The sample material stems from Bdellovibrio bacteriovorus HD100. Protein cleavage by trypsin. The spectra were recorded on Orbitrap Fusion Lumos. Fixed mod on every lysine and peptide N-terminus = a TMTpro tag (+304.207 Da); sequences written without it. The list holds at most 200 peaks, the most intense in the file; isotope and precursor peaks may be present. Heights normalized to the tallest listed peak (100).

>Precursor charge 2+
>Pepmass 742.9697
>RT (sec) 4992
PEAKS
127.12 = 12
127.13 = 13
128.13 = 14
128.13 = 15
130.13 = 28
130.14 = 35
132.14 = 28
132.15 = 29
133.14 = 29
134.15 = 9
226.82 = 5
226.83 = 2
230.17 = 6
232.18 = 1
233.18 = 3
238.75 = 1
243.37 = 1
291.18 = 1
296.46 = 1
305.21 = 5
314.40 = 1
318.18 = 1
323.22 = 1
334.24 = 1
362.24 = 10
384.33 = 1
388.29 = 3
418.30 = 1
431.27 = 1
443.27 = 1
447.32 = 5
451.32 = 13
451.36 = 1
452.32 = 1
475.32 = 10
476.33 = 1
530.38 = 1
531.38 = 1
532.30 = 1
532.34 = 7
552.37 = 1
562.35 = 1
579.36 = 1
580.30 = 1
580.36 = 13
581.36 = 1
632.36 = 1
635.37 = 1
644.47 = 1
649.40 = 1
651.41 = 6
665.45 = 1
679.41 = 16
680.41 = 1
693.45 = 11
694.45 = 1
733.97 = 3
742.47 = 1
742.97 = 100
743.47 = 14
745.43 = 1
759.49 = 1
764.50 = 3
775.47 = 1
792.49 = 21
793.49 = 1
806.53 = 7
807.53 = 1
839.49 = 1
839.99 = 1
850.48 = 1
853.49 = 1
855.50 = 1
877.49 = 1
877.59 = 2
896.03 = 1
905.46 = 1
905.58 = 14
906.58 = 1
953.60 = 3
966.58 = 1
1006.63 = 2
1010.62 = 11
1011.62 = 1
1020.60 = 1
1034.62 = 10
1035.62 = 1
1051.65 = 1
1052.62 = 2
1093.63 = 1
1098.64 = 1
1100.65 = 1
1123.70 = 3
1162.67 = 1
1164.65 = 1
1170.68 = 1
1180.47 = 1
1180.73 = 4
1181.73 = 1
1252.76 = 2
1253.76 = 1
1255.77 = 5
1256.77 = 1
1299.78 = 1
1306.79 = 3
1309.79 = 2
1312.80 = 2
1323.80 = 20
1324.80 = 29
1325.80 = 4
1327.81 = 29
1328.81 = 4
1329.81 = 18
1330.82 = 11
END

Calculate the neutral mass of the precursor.
The calculation (m/z − 1.00728) × 2 returns 1483.925 Da.

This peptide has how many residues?
Residue count: 8.

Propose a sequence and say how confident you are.
GIGFLIEK - high, 99%

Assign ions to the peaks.
m/z 451.32: y1
m/z 580.36: y2
m/z 693.45: y3
m/z 806.53: y4
m/z 953.60: y5
m/z 1010.62: y6
m/z 1123.70: y7
m/z 562.35: y7++
m/z 362.24: b1
m/z 475.32: b2
m/z 532.34: b3
m/z 679.41: b4
m/z 792.49: b5
m/z 905.58: b6
m/z 1034.62: b7
m/z 334.24: a1
m/z 447.32: a2
m/z 651.41: a4
m/z 764.50: a5
m/z 877.59: a6
m/z 1006.63: a7
m/z 733.97: p-H2O++
m/z 742.97: p++
m/z 318.18: int. IGF
m/z 431.27: int. IGFL
m/z 305.21: cleaved tag
m/z 127.12: tag reporter
m/z 127.13: tag reporter
m/z 128.13: tag reporter
m/z 128.13: tag reporter
m/z 130.13: tag reporter
m/z 130.14: tag reporter
m/z 132.14: tag reporter
m/z 132.15: tag reporter
m/z 133.14: tag reporter
m/z 134.15: tag reporter
m/z 452.32: y1 isotope
m/z 476.33: b2 isotope
m/z 581.36: y2 isotope
m/z 680.41: b4 isotope
m/z 694.45: y3 isotope
m/z 743.47: p++ isotope
m/z 793.49: b5 isotope
m/z 807.53: y4 isotope
m/z 906.58: b6 isotope
m/z 1011.62: y6 isotope
m/z 1035.62: b7 isotope

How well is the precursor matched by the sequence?
Compared with the calculated m/z (742.9702), the error amounts to -0.7 ppm.